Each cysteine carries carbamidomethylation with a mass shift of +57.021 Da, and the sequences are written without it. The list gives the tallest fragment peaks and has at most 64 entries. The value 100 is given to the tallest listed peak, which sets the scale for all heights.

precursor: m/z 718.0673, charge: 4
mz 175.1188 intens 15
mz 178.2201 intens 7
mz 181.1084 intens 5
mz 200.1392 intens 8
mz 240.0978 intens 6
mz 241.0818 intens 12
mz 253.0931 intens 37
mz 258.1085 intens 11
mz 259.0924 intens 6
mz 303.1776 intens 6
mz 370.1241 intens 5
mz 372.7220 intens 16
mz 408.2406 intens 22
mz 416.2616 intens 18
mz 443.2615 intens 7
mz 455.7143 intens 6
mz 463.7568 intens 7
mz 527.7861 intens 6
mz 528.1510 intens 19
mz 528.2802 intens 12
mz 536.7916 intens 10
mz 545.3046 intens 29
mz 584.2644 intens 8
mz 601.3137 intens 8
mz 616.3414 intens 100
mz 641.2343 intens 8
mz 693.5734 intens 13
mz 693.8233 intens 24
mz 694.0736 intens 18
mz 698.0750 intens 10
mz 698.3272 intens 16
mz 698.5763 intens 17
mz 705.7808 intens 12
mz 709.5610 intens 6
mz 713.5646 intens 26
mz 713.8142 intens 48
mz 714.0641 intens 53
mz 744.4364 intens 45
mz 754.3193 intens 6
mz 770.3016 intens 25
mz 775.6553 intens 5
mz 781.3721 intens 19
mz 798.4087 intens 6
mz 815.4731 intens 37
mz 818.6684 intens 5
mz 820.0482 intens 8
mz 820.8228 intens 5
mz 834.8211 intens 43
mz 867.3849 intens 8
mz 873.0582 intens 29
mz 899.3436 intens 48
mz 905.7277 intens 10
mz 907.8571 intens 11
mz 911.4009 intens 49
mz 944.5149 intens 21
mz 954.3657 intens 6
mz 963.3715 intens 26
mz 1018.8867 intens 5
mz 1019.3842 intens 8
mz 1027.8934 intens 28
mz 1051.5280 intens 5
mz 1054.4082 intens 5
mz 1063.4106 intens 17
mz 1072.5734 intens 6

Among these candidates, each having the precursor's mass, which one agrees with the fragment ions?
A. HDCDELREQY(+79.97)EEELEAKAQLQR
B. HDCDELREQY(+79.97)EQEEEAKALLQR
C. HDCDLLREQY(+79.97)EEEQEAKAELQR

HDCDLLREQY(+79.97)EEEQEAKAELQR, choice C.

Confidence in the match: 0.99
Peak identities: 175.1188 -> y1, 303.1776 -> y2, 416.2616 -> y3, 545.3046 -> y4, 616.3414 -> y5, 744.4364 -> y6, 372.7220 -> y6++, 815.4731 -> y7, 408.2406 -> y7++, 944.5149 -> y8, 1072.5734 -> y9, 536.7916 -> y9++, 601.3137 -> y10++, 781.3721 -> y18+++, 873.0582 -> y20+++, 911.4009 -> y21+++, 253.0931 -> b2, 528.1510 -> b4, 641.2343 -> b5, 754.3193 -> b6, 455.7143 -> b7++, 584.2644 -> b9++, 705.7808 -> b10++, 770.3016 -> b11++, 834.8211 -> b12++, 899.3436 -> b13++, 963.3715 -> b14++, 1027.8934 -> b15++, 1063.4106 -> b16++, 775.6553 -> b18+++, 818.6684 -> b19+++, 528.2802 -> y4-NH3, 463.7568 -> y8-H2O++, 527.7861 -> y9-H2O++, 954.3657 -> b14-H2O++, 1018.8867 -> b15-H2O++, 1019.3842 -> b15-NH3++, 1054.4082 -> b16-H2O++, 693.5734 -> p-H3PO4++++, 713.5646 -> p-H2O++++, 713.8142 -> p-NH3++++, 200.1392 -> internal AK, 240.0978 -> internal EQ-H2O, 241.0818 -> internal EE-H2O, 258.1085 -> internal EQ, 259.0924 -> internal EE, 693.8233 -> p-H3PO4++++ iso1, 694.0736 -> p-H3PO4++++ iso2, 714.0641 -> p-NH3++++ iso1